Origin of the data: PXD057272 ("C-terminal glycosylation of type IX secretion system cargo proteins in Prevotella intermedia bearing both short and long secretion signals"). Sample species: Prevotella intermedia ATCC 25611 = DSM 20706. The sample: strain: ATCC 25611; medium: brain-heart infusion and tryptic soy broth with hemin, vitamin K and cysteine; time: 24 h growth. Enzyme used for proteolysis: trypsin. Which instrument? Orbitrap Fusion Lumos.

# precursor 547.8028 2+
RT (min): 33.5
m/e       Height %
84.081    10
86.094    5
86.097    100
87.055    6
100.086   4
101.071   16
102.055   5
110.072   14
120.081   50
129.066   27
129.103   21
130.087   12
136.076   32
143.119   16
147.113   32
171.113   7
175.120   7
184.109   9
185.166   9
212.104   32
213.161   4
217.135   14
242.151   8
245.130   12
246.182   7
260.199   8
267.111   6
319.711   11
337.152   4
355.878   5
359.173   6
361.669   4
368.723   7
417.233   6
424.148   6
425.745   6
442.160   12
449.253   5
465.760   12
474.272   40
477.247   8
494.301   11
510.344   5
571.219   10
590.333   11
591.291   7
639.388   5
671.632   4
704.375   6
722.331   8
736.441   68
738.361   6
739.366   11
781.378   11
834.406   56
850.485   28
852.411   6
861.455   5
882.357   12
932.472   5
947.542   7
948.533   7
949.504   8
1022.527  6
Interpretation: FPNPEHLLK, high
Modified residues: none; Chemical formula: C52H79N13O13; Precursor mass error: -0.9 ppm; Bond coverage: 8 of 8; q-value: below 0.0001
Fragment assignments: {"L/I immonium": 86.097, "y6": 736.441, "F immonium": 120.081, "y8 2+": 474.272, "PN internal": 212.104, "y1": 147.113, "y7": 850.485, "y1-H2O": 129.103, "a2": 217.135, "H immonium": 110.072, "y1-NH3": 130.087, "y8-NH3 2+": 465.760, "b2": 245.130, "PEHLL internal": 590.333, "K-NH3 immonium": 84.081, "PN-CO internal": 184.109, "b6": 722.331, "PEHL internal": 477.247, "y2": 260.199, "y8": 947.542, "y6 2+": 368.723, "N immonium": 87.055, "b3": 359.173, "EH internal": 267.111, "y7-NH3 2+": 417.233, "y7 2+": 425.745, "y4": 510.344, "y5": 639.388, "E immonium": 102.055, "b6 2+": 361.669}